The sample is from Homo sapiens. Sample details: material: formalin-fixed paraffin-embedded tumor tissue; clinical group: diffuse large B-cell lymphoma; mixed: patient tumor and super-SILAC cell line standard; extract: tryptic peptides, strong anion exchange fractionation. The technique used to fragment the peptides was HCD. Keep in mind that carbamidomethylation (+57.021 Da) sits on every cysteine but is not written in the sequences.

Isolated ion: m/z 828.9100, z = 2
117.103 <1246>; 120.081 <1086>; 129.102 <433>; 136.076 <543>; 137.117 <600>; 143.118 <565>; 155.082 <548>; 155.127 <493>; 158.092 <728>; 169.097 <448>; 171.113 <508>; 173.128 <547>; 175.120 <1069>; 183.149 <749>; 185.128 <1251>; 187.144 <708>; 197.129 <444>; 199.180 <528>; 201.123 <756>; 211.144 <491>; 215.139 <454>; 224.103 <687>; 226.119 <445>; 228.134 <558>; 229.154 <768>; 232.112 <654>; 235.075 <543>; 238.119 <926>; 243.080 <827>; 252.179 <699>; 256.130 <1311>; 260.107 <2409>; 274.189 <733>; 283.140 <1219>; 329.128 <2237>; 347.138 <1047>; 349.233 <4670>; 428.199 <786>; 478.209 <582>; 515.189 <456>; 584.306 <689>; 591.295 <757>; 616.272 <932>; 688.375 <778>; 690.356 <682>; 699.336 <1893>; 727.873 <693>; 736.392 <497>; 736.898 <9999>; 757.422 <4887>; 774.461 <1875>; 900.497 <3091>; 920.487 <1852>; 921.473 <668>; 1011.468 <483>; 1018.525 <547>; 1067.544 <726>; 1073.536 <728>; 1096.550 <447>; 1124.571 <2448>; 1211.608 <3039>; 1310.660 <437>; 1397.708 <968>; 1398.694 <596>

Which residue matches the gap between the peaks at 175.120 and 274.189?
Gap 99.069: valine (V), residue mass 99.068.

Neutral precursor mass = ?
Subtract 1.00728 from the m/z and multiply the result by 2: 1655.805 Da.

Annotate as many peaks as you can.
y1 +R 175.120, y2 +V 274.189, y7 757.422, y8 +Y 920.487, y9 +F 1067.544, y10 +G 1124.571, y11 +S 1211.608, y12 +V 1310.660, y13 +S 1397.708, b2 +VC 260.107, b3 +S 347.138, y1-NH3 158.092, y13-H2O²⁺ 690.356, b3-H2O 329.128, b4-H2O 428.199, a2 232.112, imm. F 120.081, imm. Y 136.076

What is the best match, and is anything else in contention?
VCSVSGFYPGSIEVR
Confidence: 99%

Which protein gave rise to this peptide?
HLA class II histocompatibility antigen, DRB1 beta chain (HLA-DRB1, P01911), residues 145 to 159; number of other genes with the same peptide: 1.

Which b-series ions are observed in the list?
b2 and b3.